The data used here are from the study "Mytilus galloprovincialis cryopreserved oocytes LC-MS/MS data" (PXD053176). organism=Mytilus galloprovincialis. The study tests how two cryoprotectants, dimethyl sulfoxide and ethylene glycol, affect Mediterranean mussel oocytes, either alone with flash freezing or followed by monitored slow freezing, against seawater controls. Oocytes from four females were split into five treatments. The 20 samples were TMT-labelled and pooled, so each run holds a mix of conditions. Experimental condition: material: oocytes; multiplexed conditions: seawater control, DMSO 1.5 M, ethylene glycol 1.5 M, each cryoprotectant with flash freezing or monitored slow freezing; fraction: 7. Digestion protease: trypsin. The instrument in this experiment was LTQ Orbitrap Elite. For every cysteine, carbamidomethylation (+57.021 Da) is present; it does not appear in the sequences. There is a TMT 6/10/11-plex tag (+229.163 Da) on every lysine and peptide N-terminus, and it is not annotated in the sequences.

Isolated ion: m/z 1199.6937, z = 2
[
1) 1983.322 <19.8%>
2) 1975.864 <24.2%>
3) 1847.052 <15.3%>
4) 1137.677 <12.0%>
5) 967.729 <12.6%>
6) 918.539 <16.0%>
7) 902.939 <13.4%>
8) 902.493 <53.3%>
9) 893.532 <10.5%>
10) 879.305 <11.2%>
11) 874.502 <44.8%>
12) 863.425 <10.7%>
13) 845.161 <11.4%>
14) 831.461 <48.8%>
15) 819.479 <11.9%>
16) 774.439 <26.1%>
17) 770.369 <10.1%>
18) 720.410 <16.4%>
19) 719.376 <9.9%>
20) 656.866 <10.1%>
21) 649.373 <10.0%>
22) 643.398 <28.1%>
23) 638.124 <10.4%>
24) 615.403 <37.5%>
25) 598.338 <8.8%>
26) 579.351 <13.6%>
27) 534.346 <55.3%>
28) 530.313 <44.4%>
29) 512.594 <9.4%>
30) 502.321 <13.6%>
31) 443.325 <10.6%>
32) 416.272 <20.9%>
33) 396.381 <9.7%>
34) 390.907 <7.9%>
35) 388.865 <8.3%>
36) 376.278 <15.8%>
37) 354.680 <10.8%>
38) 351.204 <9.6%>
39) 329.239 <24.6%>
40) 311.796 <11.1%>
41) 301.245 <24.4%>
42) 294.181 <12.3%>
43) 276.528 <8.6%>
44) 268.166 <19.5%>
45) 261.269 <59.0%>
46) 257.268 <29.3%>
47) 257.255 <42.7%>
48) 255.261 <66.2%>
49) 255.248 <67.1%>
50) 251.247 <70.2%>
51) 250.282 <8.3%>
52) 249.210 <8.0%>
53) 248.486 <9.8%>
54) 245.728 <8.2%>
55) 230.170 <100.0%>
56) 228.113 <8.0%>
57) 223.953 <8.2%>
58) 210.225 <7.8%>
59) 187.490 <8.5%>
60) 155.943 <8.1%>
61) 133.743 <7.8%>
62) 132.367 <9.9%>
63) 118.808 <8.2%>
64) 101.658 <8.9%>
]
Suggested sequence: VSNLMGAPLGPLTVVADSAK
How sure: 99%
Elemental formula: C101[13C]8H186N24[15N]2O31S
Theoretical neutral mass: 2397.3707 Da
Precursor error: +0.9 ppm
Intensity explained: 46%
Cleavages seen: 13 of 19
Source protein: Dolichyl-diphosphooligosaccharide--protein glycosyltransferase subunit 2 (MGAL_10B046486, A0A8B6DX16)
Location: 288-307
Observed mass: 2397.373 Da
Residues the ladder does not order: P8-T13, S18-A19
Annotation:
[
1) 1983.322 <19.8%> ?
2) 1975.864 <24.2%> ?
3) 1847.052 <15.3%> ?
4) 1137.677 <12.0%> ?
5) 967.729 <12.6%> ?
6) 918.539 <16.0%> y7
7) 902.939 <13.4%> ?
8) 902.493 <53.3%> b7
9) 893.532 <10.5%> ?
10) 879.305 <11.2%> ?
11) 874.502 <44.8%> a7
12) 863.425 <10.7%> ?
13) 845.161 <11.4%> ?
14) 831.461 <48.8%> b6
15) 819.479 <11.9%> y6
16) 774.439 <26.1%> b5
17) 770.369 <10.1%> ?
18) 720.410 <16.4%> y5
19) 719.376 <9.9%> ?
20) 656.866 <10.1%> ?
21) 649.373 <10.0%> y4
22) 643.398 <28.1%> b4
23) 638.124 <10.4%> ?
24) 615.403 <37.5%> a4
25) 598.338 <8.8%> ?
26) 579.351 <13.6%> int. PLGPLT
27) 534.346 <55.3%> y3
28) 530.313 <44.4%> b3
29) 512.594 <9.4%> ?
30) 502.321 <13.6%> a3
31) 443.325 <10.6%> ?
32) 416.272 <20.9%> b2
33) 396.381 <9.7%> ?
34) 390.907 <7.9%> ?
35) 388.865 <8.3%> ?
36) 376.278 <15.8%> y1
37) 354.680 <10.8%> ?
38) 351.204 <9.6%> ?
39) 329.239 <24.6%> b1
40) 311.796 <11.1%> ?
41) 301.245 <24.4%> a1
42) 294.181 <12.3%> ?
43) 276.528 <8.6%> ?
44) 268.166 <19.5%> int. PLG
45) 261.269 <59.0%> ?
46) 257.268 <29.3%> ?
47) 257.255 <42.7%> ?
48) 255.261 <66.2%> ?
49) 255.248 <67.1%> ?
50) 251.247 <70.2%> ?
51) 250.282 <8.3%> ?
52) 249.210 <8.0%> ?
53) 248.486 <9.8%> ?
54) 245.728 <8.2%> ?
55) 230.170 <100.0%> whole tag
56) 228.113 <8.0%> ?
57) 223.953 <8.2%> ?
58) 210.225 <7.8%> ?
59) 187.490 <8.5%> ?
60) 155.943 <8.1%> ?
61) 133.743 <7.8%> ?
62) 132.367 <9.9%> ?
63) 118.808 <8.2%> ?
64) 101.658 <8.9%> ?
]